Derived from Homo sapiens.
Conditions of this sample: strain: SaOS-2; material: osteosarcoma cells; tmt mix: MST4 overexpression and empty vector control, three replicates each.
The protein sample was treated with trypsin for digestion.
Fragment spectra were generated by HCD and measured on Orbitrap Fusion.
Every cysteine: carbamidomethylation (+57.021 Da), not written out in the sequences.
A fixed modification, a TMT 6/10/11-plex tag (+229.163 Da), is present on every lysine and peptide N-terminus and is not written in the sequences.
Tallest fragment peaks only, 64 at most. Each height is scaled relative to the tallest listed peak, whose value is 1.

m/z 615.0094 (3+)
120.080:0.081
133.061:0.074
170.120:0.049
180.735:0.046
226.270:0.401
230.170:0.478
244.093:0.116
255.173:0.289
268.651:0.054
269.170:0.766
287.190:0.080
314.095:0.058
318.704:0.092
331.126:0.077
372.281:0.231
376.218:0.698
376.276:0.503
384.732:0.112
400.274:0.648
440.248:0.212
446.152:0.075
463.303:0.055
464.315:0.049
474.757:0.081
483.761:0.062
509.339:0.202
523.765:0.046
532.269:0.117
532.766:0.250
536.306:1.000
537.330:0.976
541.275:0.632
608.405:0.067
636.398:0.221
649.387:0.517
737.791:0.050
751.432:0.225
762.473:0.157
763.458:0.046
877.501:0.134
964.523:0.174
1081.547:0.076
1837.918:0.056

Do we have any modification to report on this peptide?
No, none.

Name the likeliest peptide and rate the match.
GIHVDQSDLLCK (firm, 99%)

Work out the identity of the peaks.
- y2, 536.306
- b3, 537.330
- b3 2+, 269.170
- b5 2+, 376.218
- b2, 400.274
- b8 2+, 541.275
- y3, 649.387
- y1, 376.276
- cleaved tag, 230.170
- b8-NH3 2+, 532.766
- a2, 372.281
- b5, 751.432
- b4, 636.398
- b6 2+, 440.248
- a3, 509.339
- y6, 964.523
- y4, 762.473
- y5, 877.501
- b8-H2O 2+, 532.269
- int. DQ, 244.093
- b4 2+, 318.704
- b7-H2O 2+, 474.757
- b1, 287.190
- int. DQS, 331.126
- b8, 1081.547
- int. DQSD, 446.152
- a4, 608.405
- b7 2+, 483.761

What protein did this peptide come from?
Rab5 GDP/GTP exchange factor (RABGEF1, Q9UJ41), residues 9 to 20.

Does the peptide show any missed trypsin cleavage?
No site was missed.

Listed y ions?
y1, y2, y3, y4, y5 and y6.

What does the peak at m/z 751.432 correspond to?
Identity of m/z 751.432: b5 - the first 5 residues (GIHVD), charge 1+.